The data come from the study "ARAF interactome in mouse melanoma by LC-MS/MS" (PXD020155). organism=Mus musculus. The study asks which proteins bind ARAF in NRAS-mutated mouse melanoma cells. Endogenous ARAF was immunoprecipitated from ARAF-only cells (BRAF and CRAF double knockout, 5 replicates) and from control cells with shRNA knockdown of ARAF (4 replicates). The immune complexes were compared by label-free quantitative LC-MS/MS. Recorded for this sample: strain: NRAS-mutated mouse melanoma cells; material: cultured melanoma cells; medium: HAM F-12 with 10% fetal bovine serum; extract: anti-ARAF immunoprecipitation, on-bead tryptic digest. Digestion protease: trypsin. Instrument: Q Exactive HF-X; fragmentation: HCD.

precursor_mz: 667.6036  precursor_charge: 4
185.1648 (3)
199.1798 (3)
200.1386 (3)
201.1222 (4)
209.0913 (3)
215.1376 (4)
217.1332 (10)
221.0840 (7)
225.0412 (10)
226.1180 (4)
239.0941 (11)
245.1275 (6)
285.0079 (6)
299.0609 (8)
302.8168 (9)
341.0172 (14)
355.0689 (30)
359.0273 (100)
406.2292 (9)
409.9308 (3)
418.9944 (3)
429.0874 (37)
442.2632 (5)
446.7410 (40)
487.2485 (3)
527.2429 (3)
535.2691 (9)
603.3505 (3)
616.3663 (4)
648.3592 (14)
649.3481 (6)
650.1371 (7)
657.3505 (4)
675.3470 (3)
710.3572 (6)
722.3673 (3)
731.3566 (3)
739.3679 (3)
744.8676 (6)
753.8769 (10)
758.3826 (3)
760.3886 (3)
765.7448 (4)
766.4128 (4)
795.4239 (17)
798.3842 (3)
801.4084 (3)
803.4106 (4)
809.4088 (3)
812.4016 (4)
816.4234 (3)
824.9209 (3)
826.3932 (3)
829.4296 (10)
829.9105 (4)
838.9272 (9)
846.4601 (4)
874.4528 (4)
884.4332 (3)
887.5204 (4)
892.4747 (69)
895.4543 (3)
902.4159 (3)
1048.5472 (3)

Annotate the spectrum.
y4 at 406.2292 | y5 +E at 535.2691 | y6 +L at 648.3592 | y7 +F at 795.4239 | y8 +P at 892.4747 | y8 2+ at 446.7410 | y10 +GV at 1048.5472 | b4 at 442.2632 | b6 +NT at 657.3505 | b8 +TA at 829.4296 | b13 2+ at 710.3572 | b14 2+ +S at 753.8769 | b16 2+ +LG at 838.9272 | y2-H2O at 200.1386 | y2-NH3 at 201.1222 | y8-H2O at 874.4528 | b8-NH3 at 812.4016 | b14-H2O 2+ at 744.8676 | b15-H2O 2+ at 801.4084 | b16-H2O 2+ at 829.9105

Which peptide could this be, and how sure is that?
{"KVVDNTTAKEFADSLGVPFLETSAK": 0.99}

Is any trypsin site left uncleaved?
Missed cleavage count: 2; located after K1 and K9.

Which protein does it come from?
Ras-related protein Rab-1B (Rab1b, Q9D1G1), residues 129 to 153.

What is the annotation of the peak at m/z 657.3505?
m/z 657.3505 is due to b6, that is, the first 6 residues (KVVDNT), charge 1+.

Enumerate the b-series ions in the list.
b4, b6, b8, b13, b14 and b16.